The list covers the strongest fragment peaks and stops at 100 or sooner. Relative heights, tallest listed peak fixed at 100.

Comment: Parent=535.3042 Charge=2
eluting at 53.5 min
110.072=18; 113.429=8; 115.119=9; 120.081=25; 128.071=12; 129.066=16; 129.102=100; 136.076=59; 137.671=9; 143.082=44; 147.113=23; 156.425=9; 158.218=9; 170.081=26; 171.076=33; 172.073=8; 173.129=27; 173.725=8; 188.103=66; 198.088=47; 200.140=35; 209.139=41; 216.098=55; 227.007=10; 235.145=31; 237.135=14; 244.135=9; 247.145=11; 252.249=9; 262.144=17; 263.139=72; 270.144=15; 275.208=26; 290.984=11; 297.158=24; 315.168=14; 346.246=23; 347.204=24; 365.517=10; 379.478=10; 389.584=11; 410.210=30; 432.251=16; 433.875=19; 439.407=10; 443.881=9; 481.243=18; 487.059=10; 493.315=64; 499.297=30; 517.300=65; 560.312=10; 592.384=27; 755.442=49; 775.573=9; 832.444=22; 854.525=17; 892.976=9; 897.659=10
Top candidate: NTVYVFAKK (0.99)
Mods: none; Monoisotopic mass: 1068.5968 Da; Matched intensity: 46%; Protein match: DNA-directed RNA polymerase II subunit RPB2 (POLR2B, P30876); Location: 203-211; Order not shown by the fragments: N1-T2
Marked peaks:
120.08 immonium F
129.10 y1-H2O
136.08 immonium Y
147.11 y1
188.10 a2
198.09 b2-H2O
216.10 b2
275.21 y2
297.16 b3-H2O
315.17 b3
346.25 y3
410.21 internal-YVF
481.24 internal-YVFA
493.32 y4
592.38 y5
755.44 y6
854.53 y7

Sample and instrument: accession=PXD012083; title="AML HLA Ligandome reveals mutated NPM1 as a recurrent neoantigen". Material from Homo sapiens was analysed. The sample: material: peripheral blood mononuclear cells; clinical group: acute myeloid leukemia; extract: HLA-bound peptides (immunoprecipitation). The peptides were measured without protease digestion. The method of fragmentation was HCD.